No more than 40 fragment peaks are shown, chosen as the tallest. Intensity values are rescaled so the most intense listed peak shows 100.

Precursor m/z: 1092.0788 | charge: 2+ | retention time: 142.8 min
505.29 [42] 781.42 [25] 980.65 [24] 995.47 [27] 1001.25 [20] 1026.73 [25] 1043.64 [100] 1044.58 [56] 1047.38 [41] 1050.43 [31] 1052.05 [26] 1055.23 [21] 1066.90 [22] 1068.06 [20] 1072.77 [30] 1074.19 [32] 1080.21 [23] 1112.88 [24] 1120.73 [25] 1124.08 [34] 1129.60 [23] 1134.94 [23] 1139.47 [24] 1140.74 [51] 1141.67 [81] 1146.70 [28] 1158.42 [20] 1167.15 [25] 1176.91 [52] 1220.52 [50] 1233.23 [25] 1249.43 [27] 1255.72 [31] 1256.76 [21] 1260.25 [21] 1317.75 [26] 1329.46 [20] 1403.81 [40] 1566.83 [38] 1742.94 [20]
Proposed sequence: (tmt)-FQIYFDNC(cam)PLLTIPGR
Estimated confidence: very likely
Not ruled out: nothing close
Formula: C99[13C]4H156N23[15N]O26S; Calculated monoisotopic mass: 2182.1448 Da; Intensity explained: 31%; Cleavages seen: 6 of 15; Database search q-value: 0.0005; Source protein: ATP-dependent RNA helicase DHX15 (DHX15, O43143); Protein positions: 300-315; Observed mass: 2182.143 Da; Residues the ladder does not order: F1-Q2, I3-Y4, P9-R16
Peak assignments:
505.29 [42][b2] 781.42 [25][b4] 980.65 [24][unknown] 995.47 [27][unknown] 1001.25 [20][unknown] 1026.73 [25][y9] 1043.64 [100][b6] 1044.58 [56][b6 iso1] 1047.38 [41][unknown] 1050.43 [31][unknown] 1052.05 [26][unknown] 1055.23 [21][unknown] 1066.90 [22][unknown] 1068.06 [20][unknown] 1072.77 [30][unknown] 1074.19 [32][unknown] 1080.21 [23][unknown] 1112.88 [24][unknown] 1120.73 [25][unknown] 1124.08 [34][unknown] 1129.60 [23][a7] 1134.94 [23][unknown] 1139.47 [24][unknown] 1140.74 [51][y10] 1141.67 [81][unknown] 1146.70 [28][unknown] 1158.42 [20][unknown] 1167.15 [25][unknown] 1176.91 [52][unknown] 1220.52 [50][unknown] 1233.23 [25][unknown] 1249.43 [27][unknown] 1255.72 [31][y11] 1256.76 [21][y11 iso1] 1260.25 [21][unknown] 1317.75 [26][b8] 1329.46 [20][unknown] 1403.81 [40][unknown] 1566.83 [38][unknown] 1742.94 [20][unknown]

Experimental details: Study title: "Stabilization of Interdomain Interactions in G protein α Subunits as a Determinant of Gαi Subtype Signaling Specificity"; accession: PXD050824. Sample organism: Homo sapiens. Proteins were proteolysed with trypsin. Instrument: Orbitrap Fusion; fragmentation: CID. Low-resolution MS/MS; allow 0.5 m/z on fragment masses.